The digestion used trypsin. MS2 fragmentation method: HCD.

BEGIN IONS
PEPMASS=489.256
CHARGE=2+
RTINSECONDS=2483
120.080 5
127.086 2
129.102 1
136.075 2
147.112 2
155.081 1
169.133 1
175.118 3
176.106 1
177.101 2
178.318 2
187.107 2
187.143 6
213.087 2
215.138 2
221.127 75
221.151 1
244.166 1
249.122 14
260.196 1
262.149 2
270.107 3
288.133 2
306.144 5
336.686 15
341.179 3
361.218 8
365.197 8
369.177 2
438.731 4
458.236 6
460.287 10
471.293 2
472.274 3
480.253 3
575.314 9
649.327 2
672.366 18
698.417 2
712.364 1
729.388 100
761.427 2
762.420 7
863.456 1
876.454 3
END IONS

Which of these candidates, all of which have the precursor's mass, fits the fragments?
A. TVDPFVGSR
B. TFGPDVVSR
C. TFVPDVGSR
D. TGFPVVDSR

The answer is B. The matched b and y ions number 4 for A, 13 for B, 7 for C and 8 for D.

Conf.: 99%
Assigned peaks: y7 = 729.388, a2 = 221.127, y6 = 672.366, y6++ = 336.686, b2 = 249.122, y4 = 460.287, y5 = 575.314, y7++ = 365.197, y3 = 361.218, immonium F = 120.080, b3 = 306.144, y8++ = 438.731, int(GPD) = 270.107, y1 = 175.118, y8 = 876.454, parent-H2O++ = 480.253, int(GP-CO) = 127.086, b3-H2O = 288.133, y2 = 262.149, int(GPDV) = 369.177, int(VS) = 187.107, int(PD) = 213.087, int(GP) = 155.081, y7-NH3 = 712.364